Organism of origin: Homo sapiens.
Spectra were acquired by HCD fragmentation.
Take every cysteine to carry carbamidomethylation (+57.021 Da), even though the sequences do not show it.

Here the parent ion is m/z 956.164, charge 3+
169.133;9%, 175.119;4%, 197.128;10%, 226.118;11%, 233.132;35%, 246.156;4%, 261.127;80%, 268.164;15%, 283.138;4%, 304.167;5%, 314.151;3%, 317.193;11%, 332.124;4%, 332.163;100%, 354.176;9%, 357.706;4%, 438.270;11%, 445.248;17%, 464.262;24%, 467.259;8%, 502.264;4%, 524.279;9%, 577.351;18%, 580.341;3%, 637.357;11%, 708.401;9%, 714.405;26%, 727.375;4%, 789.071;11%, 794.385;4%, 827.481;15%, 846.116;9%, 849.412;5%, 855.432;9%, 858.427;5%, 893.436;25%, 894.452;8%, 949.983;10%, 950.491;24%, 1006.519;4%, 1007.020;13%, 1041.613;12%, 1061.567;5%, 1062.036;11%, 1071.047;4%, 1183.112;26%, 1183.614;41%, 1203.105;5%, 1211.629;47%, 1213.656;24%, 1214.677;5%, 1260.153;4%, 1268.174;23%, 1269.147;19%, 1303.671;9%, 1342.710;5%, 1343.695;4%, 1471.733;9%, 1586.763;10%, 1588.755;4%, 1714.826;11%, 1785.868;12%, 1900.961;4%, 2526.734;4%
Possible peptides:
1) M[+15.9949]LALGPQQLLAQDEEGDTLLHLFAAR, 99%
Calculated monoisotopic mass: 2865.4695 Da; Intensity explained: 84%; Organism: Homo sapiens; Residues the ladder does not order: M1-L2, P6-Q7, G16-D17, T18-L19
Matched peaks: 175.119 (y1) | 197.128 (b2-CH4SO) | 226.118 (internal PQ) | 233.132 (a2) | 246.156 (y2) | 261.127 (b2) | 268.164 (b3-CH4SO) | 283.138 (internal GPQ) | 304.167 (a3) | 314.151 (b3-H2O) | 317.193 (y3) | 332.163 (b3) | 354.176 (internal PQQ) | 357.706 (y6(2+)) | 438.270 (b5-CH4SO) | 445.248 (b4) | 464.262 (y4) | 467.259 (internal PQQL) | 502.264 (b5) | 577.351 (y5) | 580.341 (internal PQQLL) | 714.405 (y6) | 727.375 (b7) | 827.481 (y7) | 849.412 (y15-NH3(2+)) | 855.432 (b8) | 893.436 (y16(2+)) | 949.983 (y17(2+)) | 950.491 (prec-NH3(3+)) | 1006.519 (y18(2+)) | 1041.613 (y9) | 1061.567 (y19-H2O(2+)) | 1062.036 (y19-NH3(2+)) | 1183.112 (y21(2+)) | 1183.614 (y21(2+)+i) | 1203.105 (y22-NH3(2+)) | 1211.629 (y22(2+)) | 1213.656 (y11) | 1268.174 (y23(2+)) | 1303.671 (y24(2+)) | 1342.710 (y12) | 1471.733 (y13) | 1586.763 (y14) | 1714.826 (y15) | 1785.868 (y16)